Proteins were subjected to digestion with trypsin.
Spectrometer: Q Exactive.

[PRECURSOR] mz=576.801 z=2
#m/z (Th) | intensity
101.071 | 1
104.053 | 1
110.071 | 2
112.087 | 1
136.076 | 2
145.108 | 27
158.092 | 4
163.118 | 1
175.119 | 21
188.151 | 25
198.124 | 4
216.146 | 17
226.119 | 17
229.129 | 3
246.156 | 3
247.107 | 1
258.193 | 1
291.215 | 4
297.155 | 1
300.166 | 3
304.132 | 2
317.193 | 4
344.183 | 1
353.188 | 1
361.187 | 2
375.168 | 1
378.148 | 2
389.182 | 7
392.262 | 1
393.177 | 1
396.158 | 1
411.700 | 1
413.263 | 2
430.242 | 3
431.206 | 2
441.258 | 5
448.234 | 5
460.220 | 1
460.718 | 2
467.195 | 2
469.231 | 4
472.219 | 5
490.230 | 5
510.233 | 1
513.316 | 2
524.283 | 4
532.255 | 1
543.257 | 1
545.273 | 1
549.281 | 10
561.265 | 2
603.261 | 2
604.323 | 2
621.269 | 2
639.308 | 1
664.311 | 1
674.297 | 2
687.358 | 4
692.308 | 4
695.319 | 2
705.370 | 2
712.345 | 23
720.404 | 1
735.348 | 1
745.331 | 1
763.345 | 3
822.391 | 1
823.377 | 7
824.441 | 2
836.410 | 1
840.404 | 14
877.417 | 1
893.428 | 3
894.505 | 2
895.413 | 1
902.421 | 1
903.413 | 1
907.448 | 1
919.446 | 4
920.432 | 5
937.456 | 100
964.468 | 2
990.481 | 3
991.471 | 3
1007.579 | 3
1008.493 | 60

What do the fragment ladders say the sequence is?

In neutral form, the 2+ precursor at m/z 576.801 has a mass of 1151.587 Da.

y ions: C-terminus first, starting mass water plus a proton (19.018):
y1 175.119: +156.101 = R
y2 246.156: +71.037 = A
y3 317.193: +71.037 = A
y4 448.234: +131.041 = M
y5 549.281: +101.047 = T
y6 712.345: +163.064 = Y
y7 840.404: +128.059 = Q
y8 937.456: +97.052 = P
Whole peptide (MH+) minus the last y ion: 215.14 = A with the terminal +144.10

b series, N-terminal end first, starting from the mass of a proton (1.007):
b1 216.146: +215.139 = A with the terminal +144.10
b3 441.258: +225.112 = tentatively P + Q, order unknown
b4 604.323: +163.065 = Y
b5 705.370: +101.047 = T
b6 836.410: +131.040 = M
b7 907.448: +71.038 = A
Beyond the last b ion, up to the whole peptide (MH+, less water): 227.14 = tentatively A + R, or L/I + N, or Q + V, order unknown

Match = [iTRAQ4plex]-APQYTMAAR, mass (calc.) = 1151.588 Da.

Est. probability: 99%
Interpreted peaks: y1 = 175.119, y2 = 246.156, y3 = 317.193, y4 = 448.234, y5 = 549.281, y6 = 712.345, y7 = 840.404, y8 = 937.456, y8^2+ = 469.231, b1 = 216.146, b3 = 441.258, b4 = 604.323, b5 = 705.370, b6 = 836.410, b7 = 907.448, y1-17 = 158.092, y2-17 = 229.129, y3-17 = 300.166, y4-17 = 431.206, y5-17 = 532.255, y6-17 = 695.319, y7-18 = 822.391, y7-17 = 823.377, y7-18^2+ = 411.700, y8-18 = 919.446, y8-17 = 920.432, y8-17^2+ = 460.718, b5-18 = 687.358, a1 = 188.151, a3 = 413.263, PQ-28 internal = 198.124, PQ internal = 226.119, TMA internal = 304.132, TMAA internal = 375.168, YTM-18 internal = 378.148, PQY internal = 389.182, QYT internal = 393.177, YTM internal = 396.158, YTMA internal = 467.195, PQYT internal = 490.230, PQYTM internal = 621.269, PQYTMA internal = 692.308, Q immonium = 101.071, M immonium = 104.053, R-17 immonium = 112.087, Y immonium = 136.076, intact tag = 145.108